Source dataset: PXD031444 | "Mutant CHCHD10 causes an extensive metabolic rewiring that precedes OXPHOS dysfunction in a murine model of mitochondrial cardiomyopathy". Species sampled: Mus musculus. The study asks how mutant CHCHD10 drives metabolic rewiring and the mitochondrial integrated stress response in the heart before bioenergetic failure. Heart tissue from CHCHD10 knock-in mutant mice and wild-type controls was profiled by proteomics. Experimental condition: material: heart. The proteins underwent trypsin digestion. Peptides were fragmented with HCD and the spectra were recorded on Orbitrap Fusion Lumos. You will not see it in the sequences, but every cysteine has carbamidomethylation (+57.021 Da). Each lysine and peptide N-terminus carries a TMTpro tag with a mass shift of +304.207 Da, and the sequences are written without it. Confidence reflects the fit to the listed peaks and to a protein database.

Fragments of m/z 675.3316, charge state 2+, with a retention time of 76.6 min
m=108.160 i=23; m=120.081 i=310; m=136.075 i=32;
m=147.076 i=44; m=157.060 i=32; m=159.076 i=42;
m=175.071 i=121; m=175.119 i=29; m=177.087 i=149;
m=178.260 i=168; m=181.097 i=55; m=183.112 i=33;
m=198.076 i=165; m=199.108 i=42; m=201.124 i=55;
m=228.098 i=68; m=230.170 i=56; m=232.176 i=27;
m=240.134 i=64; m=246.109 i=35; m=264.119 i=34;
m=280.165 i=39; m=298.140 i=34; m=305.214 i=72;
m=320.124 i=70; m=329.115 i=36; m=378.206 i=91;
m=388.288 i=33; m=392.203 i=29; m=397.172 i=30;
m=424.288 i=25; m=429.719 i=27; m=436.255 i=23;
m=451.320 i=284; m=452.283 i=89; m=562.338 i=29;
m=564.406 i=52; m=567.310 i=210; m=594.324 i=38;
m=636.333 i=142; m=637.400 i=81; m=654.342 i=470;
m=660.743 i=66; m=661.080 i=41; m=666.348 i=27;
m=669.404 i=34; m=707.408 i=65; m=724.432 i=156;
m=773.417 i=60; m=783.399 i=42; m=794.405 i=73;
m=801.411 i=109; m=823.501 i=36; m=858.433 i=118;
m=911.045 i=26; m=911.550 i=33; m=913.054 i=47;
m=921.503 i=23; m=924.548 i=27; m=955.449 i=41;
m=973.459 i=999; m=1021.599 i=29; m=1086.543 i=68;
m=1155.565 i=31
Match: FDSFGDLSSA
Conf.: 99%
Mods: only the fixed ones
Molecular formula: C54[13C]7H89N11[15N]2O21
Calculated monoisotopic mass: 1348.6472 Da
Share of listed intensity explained: 60%
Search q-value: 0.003
Termini: one end was not made by the enzyme
Fragment assignments: y2 (177.087), y3 (264.119), b1 (452.283), b2 (567.310), b3 (654.342), b4 (801.411), b5 (858.433), b6 (973.459), b7 (1086.543), y2-H2O (159.076), y3-H2O (246.109), b3-H2O (636.333), b4-H2O (783.399), b6-H2O (955.449), b8-H2O (1155.565), a1 (424.288), a4 (773.417), int(SS-CO) (147.076), int(SS-H2O) (157.060), int(SS) (175.071), int(LS-H2O) (183.112), int(LS) (201.124), int(FGD) (320.124), immonium F (120.081), cleaved tag (305.214)